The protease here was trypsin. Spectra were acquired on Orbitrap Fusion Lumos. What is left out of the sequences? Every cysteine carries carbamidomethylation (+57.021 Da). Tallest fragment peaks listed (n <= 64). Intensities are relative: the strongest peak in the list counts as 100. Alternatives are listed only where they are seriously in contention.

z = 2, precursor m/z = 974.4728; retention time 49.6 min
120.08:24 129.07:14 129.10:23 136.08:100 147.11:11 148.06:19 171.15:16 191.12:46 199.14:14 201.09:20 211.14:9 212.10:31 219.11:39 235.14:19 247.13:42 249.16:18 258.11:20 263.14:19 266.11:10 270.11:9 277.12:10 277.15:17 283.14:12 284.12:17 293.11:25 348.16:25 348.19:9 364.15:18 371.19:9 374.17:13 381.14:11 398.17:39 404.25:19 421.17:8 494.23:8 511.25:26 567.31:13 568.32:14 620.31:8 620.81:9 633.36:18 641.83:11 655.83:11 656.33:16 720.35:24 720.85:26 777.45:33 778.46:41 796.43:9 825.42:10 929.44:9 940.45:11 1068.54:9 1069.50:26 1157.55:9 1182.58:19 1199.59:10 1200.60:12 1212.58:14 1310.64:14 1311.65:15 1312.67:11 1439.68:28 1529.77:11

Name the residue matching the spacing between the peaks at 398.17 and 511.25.
The gap amounts to 113.08; the matching residue is leucine or isoleucine (L/I) at residue mass 113.08.

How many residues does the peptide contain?
17 residues in total.

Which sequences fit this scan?
NPADLKWDEIGAEYVVE
Assignment confidence: 99%

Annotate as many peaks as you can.
- imm(Y), 136.08
- y1, 148.06
- b2, 212.10
- y2, 247.13
- internal-GAE, 258.11
- b3-NH3, 266.11
- b3, 283.14
- internal-PAD, 284.12
- internal-AEY, 364.15
- internal-EIGA, 371.19
- b4-NH3, 381.14
- b4, 398.17
- internal-GAEY, 421.17
- b5-NH3, 494.23
- b5, 511.25
- b11 2+, 620.31
- b11 2+ isotope, 620.81
- b12 2+, 655.83
- b12 2+ isotope, 656.33
- b13 2+, 720.35
- b13 2+ isotope, 720.85
- b7, 825.42
- b8, 940.45
- b9, 1069.50
- b10, 1182.58
- b12, 1310.64
- b12 isotope, 1311.65
- b13, 1439.68

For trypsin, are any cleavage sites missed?
No cut occurred after K6, so the count is 1.